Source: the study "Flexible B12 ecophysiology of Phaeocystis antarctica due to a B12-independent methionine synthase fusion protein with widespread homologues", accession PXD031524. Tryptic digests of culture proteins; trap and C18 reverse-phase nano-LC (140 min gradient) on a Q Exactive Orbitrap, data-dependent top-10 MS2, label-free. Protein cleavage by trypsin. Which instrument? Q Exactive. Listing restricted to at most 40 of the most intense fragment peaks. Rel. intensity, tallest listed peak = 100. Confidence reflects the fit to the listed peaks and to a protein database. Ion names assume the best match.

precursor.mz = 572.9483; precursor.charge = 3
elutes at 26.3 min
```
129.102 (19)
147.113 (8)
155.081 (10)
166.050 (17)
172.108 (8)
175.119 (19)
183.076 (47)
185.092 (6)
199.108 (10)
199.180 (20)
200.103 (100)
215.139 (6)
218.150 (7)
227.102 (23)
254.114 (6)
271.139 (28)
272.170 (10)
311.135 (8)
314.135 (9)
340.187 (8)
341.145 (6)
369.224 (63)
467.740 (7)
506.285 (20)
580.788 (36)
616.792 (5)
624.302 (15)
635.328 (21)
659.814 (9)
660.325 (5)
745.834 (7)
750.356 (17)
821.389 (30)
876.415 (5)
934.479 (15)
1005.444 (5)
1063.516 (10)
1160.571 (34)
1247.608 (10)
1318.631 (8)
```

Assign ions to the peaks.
{"175.119": "y1", "272.170": "y2", "369.224": "y3", "506.285": "y4", "635.328": "y5", "750.356": "y6", "821.389": "y7", "934.479": "y8", "467.740": "y8^2", "1063.516": "y9", "1160.571": "y10", "580.788": "y10^2", "1247.608": "y11", "624.302": "y11^2", "1318.631": "y12", "659.814": "y12^2", "200.103": "b2", "271.139": "b3", "183.076": "b2-17", "254.114": "b3-17", "172.108": "a2", "185.092": "internal SP", "199.108": "internal PE-28", "227.102": "internal PE", "314.135": "internal SPE", "340.187": "internal PEI"}

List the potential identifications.
AQAQASPEIADEHPPR - almost certain, 99%